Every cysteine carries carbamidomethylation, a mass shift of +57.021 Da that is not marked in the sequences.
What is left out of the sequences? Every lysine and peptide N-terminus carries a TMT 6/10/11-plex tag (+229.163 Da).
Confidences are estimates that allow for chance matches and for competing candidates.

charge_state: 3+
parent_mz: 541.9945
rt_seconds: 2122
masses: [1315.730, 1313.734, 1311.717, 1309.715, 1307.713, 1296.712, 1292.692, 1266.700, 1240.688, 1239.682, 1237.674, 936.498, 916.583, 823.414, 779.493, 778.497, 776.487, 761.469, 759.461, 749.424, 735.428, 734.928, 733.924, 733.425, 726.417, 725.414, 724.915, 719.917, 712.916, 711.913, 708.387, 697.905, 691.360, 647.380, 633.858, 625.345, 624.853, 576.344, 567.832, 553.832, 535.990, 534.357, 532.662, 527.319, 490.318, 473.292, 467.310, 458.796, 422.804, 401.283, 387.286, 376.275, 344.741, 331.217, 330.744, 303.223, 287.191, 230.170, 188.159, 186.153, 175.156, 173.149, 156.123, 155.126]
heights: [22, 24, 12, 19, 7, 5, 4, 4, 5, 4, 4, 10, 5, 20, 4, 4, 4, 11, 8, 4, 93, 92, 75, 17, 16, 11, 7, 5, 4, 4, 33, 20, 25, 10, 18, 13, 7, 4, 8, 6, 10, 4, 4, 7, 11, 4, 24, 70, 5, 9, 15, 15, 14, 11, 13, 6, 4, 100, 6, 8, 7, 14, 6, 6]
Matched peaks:
376.275	y1+ +K
490.318	y2+ +N
708.387	y3+ +W[Dioxidation]
823.414	y4+ +D
936.498	y5+ +I
647.380	y6++ +K
331.217	b1+ +T
344.741	b2++ +K
401.283	b3++ +I
916.583	b4+ +D
458.796	b4++
567.832	b5++ +W[Dioxidation]
624.853	b6++ +N
473.292	y2-NH3+
691.360	y3-NH3+
303.223	a1+
535.990	prec-H2O+++
230.170	tag ion
Peptide: TKIDW[Dioxidation]NK
Certainty: high
Not ruled out: none
Modified residues: dioxidation on W5; Chemical formula: C65[13C]12H125N14[15N]3O20; Calculated monoisotopic mass: 1622.9600 Da; Mass error: +1.0 ppm; Intensity explained: 36%; Cleavages seen: 6 of 6; Measured neutral mass: 1622.962 Da

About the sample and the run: Sample origin: Rattus norvegicus. Protease for the digest: trypsin. The fragmentation method was HCD, and the measurements were made on Q Exactive.